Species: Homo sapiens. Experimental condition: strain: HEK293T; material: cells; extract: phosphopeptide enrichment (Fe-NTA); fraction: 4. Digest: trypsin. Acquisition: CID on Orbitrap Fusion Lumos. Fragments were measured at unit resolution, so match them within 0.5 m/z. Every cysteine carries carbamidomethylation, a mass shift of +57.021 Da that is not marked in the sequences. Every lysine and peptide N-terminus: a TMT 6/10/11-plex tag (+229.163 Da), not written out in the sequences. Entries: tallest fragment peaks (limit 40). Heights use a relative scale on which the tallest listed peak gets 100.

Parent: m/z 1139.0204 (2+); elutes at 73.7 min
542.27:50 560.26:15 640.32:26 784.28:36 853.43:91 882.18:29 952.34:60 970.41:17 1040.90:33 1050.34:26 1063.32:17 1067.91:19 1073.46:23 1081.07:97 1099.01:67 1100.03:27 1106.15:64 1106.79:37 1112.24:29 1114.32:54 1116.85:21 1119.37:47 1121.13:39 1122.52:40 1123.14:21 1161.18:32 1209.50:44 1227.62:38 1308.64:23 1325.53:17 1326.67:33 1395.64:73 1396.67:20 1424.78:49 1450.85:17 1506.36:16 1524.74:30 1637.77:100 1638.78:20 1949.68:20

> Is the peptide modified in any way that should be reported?
The answer is yes: phosphorylation on S1.

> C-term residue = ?
It is arginine (R).

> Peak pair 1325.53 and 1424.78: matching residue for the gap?
Gap: 99.25 | Match: valine (V) | Residue mass: 99.07

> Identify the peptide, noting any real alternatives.
S[Phospho]QDLESVQEVGGSYWQR (confidence 0.99)

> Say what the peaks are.
- 542.27: b3-H3PO4
- 640.32: b3
- 784.28: b5-H3PO4
- 853.43: y7
- 882.18: b5
- 952.34: y8
- 970.41: b7-H3PO4
- 1050.34: b7-H2O
- 1063.32: y9-H2O
- 1209.50: y10
- 1227.62: b9-H3PO4
- 1308.64: y11
- 1325.53: b9
- 1326.67: b10-H3PO4
- 1395.64: y12
- 1396.67: y12 iso1
- 1424.78: b10
- 1524.74: y13
- 1637.77: y14
- 1638.78: y14 iso1

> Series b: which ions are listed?
b3, b5, b9 and b10.

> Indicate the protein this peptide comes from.
HEAT repeat-containing protein 1 (HEATR1, Q9H583), residues 1190 to 1206.

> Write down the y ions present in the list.
y7, y8, y10, y11, y12, y13 and y14.

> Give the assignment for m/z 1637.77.
m/z 1637.77 is y14: the last 14 residues (LESVQEVGGSYWQR), charge 1+.